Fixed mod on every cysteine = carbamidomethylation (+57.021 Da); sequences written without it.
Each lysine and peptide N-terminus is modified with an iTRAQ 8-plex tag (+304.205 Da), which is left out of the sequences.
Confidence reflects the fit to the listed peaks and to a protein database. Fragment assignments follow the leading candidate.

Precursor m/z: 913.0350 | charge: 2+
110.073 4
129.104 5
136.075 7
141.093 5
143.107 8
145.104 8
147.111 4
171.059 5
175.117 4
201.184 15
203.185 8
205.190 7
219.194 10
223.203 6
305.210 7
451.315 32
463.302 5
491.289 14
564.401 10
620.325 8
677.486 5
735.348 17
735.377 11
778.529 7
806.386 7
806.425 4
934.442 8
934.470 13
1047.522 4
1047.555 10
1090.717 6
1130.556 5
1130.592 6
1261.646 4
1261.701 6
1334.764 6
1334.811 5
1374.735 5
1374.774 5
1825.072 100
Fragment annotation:
451.315: y1 +K
564.401: y2 +L
677.486: y3 +L
778.529: y4 +T
1090.717: y7 +AQI
1334.764: y9 +ED
491.289: b1 +W
620.325: b2 +E
735.348: b3 +D
806.386: b4 +A
934.470: b5 +Q
1047.555: b6 +I
1261.646: b8 +TL
1374.774: b9 +L
1130.592: b7-H2O
463.302: a1
305.210: tag ion
Likeliest peptide: WEDAQITLLK
P(correct): 0.99
Modifications: only the fixed ones | Chemical formula: C70[13C]14H137N19[15N]2O23 | Theoretical neutral mass: 1824.0607 Da | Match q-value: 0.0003 | From protein: Sorting nexin-2 (SNX2, A0ABI7YB64) | Neutral mass: 1824.055 Da | Order taken from the database: none

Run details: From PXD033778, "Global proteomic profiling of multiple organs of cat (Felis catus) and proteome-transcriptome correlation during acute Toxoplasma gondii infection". Sampled organism(s): Felis catus. Sample details: time: 7 days post-infection. Digestion enzyme: trypsin. The instrument was TripleTOF 5600.